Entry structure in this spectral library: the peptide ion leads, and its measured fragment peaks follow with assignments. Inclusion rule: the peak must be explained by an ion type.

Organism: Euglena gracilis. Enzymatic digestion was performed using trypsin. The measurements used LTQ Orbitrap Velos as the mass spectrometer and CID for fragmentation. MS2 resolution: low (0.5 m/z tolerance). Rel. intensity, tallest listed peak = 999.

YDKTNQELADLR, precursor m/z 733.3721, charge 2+
(271.2,42) y2-NH3
(288.2,999) y2
(389.2,62) b3-H2O
(403.3,76) y3
(407.2,65) b3
(474.3,138) y4
(490.3,54) b4-H2O
(508.3,100) b4
(587.4,254) y5
(588.4,52) y5 isotope
(594.5,695) y10²⁺
(604.4,40) b5-H2O
(622.2,57) b5
(652.0,231) y11²⁺
(698.4,175) y6-H2O
(750.3,49) b6
(827.5,59) y7-NH3
(828.5,36) y7-NH3 isotope
(844.5,224) y7
(845.5,99) y7 isotope
(861.4,36) b7-H2O
(862.3,39) b7-NH3
(879.5,87) b7
(880.6,37) b7 isotope
(941.5,46) y8-NH3
(942.6,32) y8-NH3 isotope
(958.5,508) y8
(959.5,214) y8 isotope
(974.6,37) b8-H2O
(992.6,95) b8
(993.5,37) b8 isotope
(1041.6,160) y9-H2O
(1059.6,590) y9
(1060.6,291) y9 isotope
(1063.6,64) b9
(1160.6,152) b10-H2O
(1178.6,938) b10
(1179.6,418) b10 isotope
(1291.7,39) b11
How sure: 99%

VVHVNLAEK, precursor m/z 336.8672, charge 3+
(147.1,37) y1
(199.2,27) b2
(258.2,87) y2-H2O
(275.2,96) b5²⁺
(347.2,249) y3
(405.8,358) y7²⁺
(435.3,18) b4
(455.4,999) y8²⁺
(460.4,166) y4
(461.4,33) y4 isotope
(549.3,129) b5
(550.3,38) b5 isotope
(574.3,31) y5
(662.4,39) b6
(673.4,34) y6
How sure: 99%